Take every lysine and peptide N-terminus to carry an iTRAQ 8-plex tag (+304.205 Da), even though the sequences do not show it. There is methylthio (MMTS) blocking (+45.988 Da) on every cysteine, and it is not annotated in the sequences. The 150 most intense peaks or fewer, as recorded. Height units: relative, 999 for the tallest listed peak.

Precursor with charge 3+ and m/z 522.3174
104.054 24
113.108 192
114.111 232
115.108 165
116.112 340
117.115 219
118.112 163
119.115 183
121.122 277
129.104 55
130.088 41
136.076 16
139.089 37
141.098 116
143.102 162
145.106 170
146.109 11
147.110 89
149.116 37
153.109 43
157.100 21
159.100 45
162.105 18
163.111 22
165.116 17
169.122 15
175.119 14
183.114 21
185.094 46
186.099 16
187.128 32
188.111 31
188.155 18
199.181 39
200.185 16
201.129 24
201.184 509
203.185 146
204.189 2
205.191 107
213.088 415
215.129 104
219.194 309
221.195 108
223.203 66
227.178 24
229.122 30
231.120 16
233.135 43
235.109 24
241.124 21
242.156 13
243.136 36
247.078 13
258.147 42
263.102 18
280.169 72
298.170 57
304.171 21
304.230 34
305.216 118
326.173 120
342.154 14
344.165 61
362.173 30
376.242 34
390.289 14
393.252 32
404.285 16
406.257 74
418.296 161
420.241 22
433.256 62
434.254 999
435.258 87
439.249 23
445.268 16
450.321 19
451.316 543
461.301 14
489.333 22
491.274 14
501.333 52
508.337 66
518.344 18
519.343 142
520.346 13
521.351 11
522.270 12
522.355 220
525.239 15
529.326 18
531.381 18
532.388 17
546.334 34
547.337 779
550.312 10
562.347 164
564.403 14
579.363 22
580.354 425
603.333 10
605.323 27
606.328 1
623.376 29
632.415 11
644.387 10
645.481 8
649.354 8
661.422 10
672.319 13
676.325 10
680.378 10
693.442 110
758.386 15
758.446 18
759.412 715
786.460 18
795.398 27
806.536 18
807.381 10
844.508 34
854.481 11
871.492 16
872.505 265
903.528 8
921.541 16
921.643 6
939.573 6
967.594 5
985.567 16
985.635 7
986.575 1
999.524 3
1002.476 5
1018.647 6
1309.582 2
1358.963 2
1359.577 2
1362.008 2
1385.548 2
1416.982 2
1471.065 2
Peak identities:
y1 +K 451.32
y2 +E 580.35
y3 +L 693.44
y4 +L 806.54
y5 +D 921.54
b1 +E 434.25
b2 +I 547.34
b3 +P 644.39
b4 +D 759.41
b5 +L 872.51
b6 +L 985.57
y2-H2O 562.35
y5-H2O 903.53
b2-H2O 529.33
b5-H2O 854.48
a1 406.26
a2 519.34
a5 844.51
internal PD 213.09
reporter ion 113.11
reporter ion 114.11
reporter ion 115.11
reporter ion 116.11
reporter ion 117.12
reporter ion 118.11
reporter ion 119.12
reporter ion 121.12
b1 isotope 435.26
a2 isotope 520.35
b6 isotope 986.58
Candidate peptides:
1. EIPDLLEK, 99%
Mods: only the fixed ones | Intensity explained: 59% | Bonds covered: 7 of 7 | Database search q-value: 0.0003 | Measured neutral mass: 1563.930 Da | Stretches of unproven order: none

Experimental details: The biological source of the sample is Homo sapiens. The sample: strain: Calu-3; material: cells. The proteins had been digested by trypsin. The mass spectrometer was TripleTOF 5600.